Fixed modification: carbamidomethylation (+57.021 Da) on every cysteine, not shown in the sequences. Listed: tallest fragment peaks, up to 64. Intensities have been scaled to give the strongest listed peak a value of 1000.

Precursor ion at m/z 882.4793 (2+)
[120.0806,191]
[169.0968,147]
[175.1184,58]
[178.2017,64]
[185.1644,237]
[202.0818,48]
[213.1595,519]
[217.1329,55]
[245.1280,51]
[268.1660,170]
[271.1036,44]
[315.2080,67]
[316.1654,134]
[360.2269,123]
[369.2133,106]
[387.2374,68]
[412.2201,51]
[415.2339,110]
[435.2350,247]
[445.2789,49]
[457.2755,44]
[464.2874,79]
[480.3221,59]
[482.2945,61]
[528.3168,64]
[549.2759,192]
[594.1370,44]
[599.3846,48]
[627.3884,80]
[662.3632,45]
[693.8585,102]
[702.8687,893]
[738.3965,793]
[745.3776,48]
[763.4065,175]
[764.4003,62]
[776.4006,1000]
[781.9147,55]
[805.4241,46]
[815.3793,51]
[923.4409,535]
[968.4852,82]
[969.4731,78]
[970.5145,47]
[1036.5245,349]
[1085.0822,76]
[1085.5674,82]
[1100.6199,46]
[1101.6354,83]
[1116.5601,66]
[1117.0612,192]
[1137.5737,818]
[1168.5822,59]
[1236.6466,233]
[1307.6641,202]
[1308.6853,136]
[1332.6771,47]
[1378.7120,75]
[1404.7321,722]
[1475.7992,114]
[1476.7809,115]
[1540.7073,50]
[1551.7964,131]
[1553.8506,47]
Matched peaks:
* 175.1184 = y1
* 435.2350 = y3
* 549.2759 = y4
* 662.3632 = y5
* 763.4065 = y6
* 923.4409 = y7
* 1036.5245 = y8
* 1137.5737 = y9
* 1236.6466 = y10
* 1307.6641 = y11
* 1404.7321 = y12
* 702.8687 = y12^2
* 1551.7964 = y13
* 776.4006 = y13^2
* 213.1595 = b2
* 360.2269 = b3
* 457.2755 = b4
* 528.3168 = b5
* 627.3884 = b6
* 693.8585 = y12-H2O^2
* 185.1644 = a2
* 169.0968 = int PA
* 217.1329 = int FP-CO
* 245.1280 = int FP
* 268.1660 = int PAV
* 316.1654 = int FPA
* 369.2133 = int PAVT
* 415.2339 = int VFPA
* 482.2945 = int PAVTI
* 120.0806 = immonium F
Match: LVFPAVTICTLNPYR
Reliability: 99%
PTMs: only the fixed ones
Molecular formula: C82H130N20O21S
Calculated monoisotopic mass: 1762.9440 Da
Backbone bonds with an ion: 12 of 14
Stretches of unproven order: L1-V2, P13-Y14

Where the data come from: The sample: run type: standard. Which fragmentation method? HCD. No biological sample was used; the peptides were synthesised.